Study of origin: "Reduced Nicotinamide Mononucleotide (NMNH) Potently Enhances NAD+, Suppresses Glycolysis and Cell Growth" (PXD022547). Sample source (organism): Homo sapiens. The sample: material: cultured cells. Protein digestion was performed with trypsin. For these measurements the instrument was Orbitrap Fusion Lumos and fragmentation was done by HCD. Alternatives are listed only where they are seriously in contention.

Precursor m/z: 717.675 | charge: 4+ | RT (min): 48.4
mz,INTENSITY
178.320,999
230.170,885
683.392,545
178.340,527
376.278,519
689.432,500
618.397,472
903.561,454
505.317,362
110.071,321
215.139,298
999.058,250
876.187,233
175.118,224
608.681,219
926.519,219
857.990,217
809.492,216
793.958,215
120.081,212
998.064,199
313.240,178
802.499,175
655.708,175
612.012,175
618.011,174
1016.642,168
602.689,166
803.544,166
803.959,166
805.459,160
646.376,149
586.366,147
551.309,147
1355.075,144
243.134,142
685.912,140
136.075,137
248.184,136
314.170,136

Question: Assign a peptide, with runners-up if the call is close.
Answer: {"ELAEQK(tmt)ATEK(tmt)QHITLALEK(tmt)": 0.99}

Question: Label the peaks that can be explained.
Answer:
110.071  immonium H
215.139  a2
230.170  tag ion
243.134  b2
314.170  b3
376.278  y1
505.317  y2
618.011  b12 3+
618.397  y3
655.708  b13 3+
689.432  y4
793.958  b10 2+
857.990  b11 2+
903.561  y6
926.519  b12 2+
1016.642  y7

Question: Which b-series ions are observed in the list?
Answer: b2, b3, b10, b11, b12 and b13.